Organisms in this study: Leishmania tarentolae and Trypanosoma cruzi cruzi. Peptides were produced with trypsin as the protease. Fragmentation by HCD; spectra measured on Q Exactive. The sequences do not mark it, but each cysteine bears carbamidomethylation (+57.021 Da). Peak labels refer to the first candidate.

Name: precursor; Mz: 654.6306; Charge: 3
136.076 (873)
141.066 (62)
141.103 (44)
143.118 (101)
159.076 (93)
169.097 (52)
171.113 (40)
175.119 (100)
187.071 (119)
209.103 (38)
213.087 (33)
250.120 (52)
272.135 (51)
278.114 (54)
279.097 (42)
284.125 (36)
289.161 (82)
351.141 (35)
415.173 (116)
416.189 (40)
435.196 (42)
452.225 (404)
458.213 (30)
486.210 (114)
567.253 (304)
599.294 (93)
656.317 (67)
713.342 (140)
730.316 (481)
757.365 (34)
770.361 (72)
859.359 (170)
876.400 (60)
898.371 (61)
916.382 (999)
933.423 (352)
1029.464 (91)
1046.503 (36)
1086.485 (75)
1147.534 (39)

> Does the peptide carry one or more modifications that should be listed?
None to report.

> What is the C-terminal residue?
The residue is arginine (R).

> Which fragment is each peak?
ion	m/z
imm Y	136.08
int GI-CO	143.12
int GE-CO	159.08
int GI	171.11
y1	175.12
int GE	187.07
int HA	209.10
a2	250.12
y2-NH3	272.14
b2	278.11
int YD	279.10
y2	289.16
b3	415.17
y3-NH3	435.20
y3	452.23
b8-H2O(2+)	458.21
b4	486.21
y4	567.25
b5	599.29
b6	713.34
y5	730.32
y6	859.36
b7	876.40
y7-H2O	898.37
y7	916.38
b8	933.42
y8	1029.46
b9	1046.50
y9	1086.49

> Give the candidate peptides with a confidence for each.
#1 YNHALNYGIGEYDYNR: 99%